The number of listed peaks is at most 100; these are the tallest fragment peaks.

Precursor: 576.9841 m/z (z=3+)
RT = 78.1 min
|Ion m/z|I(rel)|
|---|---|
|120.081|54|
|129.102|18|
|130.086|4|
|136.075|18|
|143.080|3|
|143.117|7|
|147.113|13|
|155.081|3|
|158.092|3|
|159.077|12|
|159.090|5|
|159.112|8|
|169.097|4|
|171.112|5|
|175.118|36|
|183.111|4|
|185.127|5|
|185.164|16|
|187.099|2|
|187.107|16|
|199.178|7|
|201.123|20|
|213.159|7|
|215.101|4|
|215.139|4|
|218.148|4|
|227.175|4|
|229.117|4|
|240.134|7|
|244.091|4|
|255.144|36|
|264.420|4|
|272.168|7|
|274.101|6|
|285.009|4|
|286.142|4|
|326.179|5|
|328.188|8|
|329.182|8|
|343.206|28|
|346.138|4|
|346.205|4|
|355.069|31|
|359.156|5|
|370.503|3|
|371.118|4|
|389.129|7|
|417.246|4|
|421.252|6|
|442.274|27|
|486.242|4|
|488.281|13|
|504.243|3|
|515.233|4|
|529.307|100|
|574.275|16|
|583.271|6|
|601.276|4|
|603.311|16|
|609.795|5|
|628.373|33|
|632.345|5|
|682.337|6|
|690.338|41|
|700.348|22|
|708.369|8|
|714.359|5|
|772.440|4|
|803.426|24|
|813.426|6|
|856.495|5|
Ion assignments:
m/z 129.102: y1-H2O
m/z 130.086: y1-NH3
m/z 147.113: y1
m/z 159.077: a1
m/z 201.123: y2-NH3
m/z 218.148: y2
m/z 274.101: b2
m/z 328.188: internal DLV
m/z 329.182: y3-NH3
m/z 346.205: y3
m/z 371.118: b3-H2O
m/z 389.129: b3
m/z 417.246: y4
m/z 488.281: y5
m/z 583.271: b5-H2O
m/z 601.276: b5
m/z 603.311: y6
m/z 682.337: b6-H2O
m/z 690.338: y7
m/z 700.348: b6
m/z 803.426: y8
m/z 813.426: b7
Leading candidate: [Carbamidomethyl]-ESDLVVLLISDAAQAK (60%); else E[Carbamidomethyl]SDLVVLLISDAAQAK (10%)
Same sequence; the site is what is uncertain.

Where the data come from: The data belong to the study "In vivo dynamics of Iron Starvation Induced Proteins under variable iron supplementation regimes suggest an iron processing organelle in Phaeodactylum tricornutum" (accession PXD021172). Origin (species): Phaeodactylum tricornutum. Proteins were subjected to digestion with trypsin. For these measurements the instrument was Q Exactive Plus.